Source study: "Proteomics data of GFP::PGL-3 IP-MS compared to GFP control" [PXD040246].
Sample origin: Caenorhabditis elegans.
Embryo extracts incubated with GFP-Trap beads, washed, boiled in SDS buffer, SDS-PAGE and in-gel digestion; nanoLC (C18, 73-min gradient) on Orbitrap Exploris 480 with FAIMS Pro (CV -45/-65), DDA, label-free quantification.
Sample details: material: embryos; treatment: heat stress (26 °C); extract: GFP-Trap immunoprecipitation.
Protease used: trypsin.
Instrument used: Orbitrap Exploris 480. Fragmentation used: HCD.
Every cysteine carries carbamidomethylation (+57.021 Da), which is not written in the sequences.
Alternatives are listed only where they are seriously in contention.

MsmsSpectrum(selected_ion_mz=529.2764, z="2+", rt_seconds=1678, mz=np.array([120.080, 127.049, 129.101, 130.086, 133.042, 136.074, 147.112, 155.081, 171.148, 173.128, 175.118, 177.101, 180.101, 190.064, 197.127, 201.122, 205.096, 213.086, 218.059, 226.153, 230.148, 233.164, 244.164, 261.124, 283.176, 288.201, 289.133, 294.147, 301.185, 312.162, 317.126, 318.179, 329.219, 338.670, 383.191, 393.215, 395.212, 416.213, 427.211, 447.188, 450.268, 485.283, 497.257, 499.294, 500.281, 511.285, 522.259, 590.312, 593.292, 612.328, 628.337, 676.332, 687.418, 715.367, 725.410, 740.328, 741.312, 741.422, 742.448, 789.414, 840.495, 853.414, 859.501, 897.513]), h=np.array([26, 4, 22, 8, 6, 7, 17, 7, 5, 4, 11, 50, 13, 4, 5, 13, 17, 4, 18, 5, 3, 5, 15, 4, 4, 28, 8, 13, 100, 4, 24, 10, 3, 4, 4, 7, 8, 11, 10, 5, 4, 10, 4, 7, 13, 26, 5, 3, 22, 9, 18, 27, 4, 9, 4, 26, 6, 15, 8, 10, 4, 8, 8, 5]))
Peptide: CGVIQPDIR
Match confidence: near certain, 99%
Intensity explained: 20%
Backbone bonds with an ion: 7 of 8
Protein: 17S U2 SnRNP complex component HTATSF1 (cus-2, Q9BL57)
Observed mass: 1056.538 Da
Peak labels:
a1: 133.042
y1: 175.118
a2: 190.064
b2: 218.059
y2: 288.201
a3: 289.133
b3: 317.126
y4: 500.281
y5: 628.337
y6: 741.422
y7: 840.495
y8: 897.513